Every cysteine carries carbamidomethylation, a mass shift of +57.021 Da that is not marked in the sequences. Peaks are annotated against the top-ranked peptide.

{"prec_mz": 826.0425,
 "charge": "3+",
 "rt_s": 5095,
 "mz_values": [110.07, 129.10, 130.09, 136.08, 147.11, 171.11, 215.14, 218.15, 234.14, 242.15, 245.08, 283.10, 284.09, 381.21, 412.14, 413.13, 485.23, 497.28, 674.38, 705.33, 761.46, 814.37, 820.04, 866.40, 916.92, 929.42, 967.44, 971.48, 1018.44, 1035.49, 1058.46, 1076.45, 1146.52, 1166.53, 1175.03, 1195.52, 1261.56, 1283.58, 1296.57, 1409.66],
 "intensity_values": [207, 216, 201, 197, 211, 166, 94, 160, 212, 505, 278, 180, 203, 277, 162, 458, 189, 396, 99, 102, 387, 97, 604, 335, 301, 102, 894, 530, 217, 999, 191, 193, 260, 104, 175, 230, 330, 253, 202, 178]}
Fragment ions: none made
Putative peptide: not identified
Precursor neutral mass: 2475.106 Da

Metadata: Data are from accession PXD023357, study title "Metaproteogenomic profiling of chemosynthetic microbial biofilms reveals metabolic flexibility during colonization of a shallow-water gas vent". Sample conditions: organism: microbial mat metagenome (Epsilon- and Gammaproteobacteria); material: filamentous microbial biofilm; setting: shallow-water marine gas vent, about 3 m depth; extract: total protein, Laemmli buffer and urea, in-gel trypsin digest; method: label-free nanoLC-MS/MS, C18, Q Exactive HF, data-dependent acquisition. Enzyme: trypsin.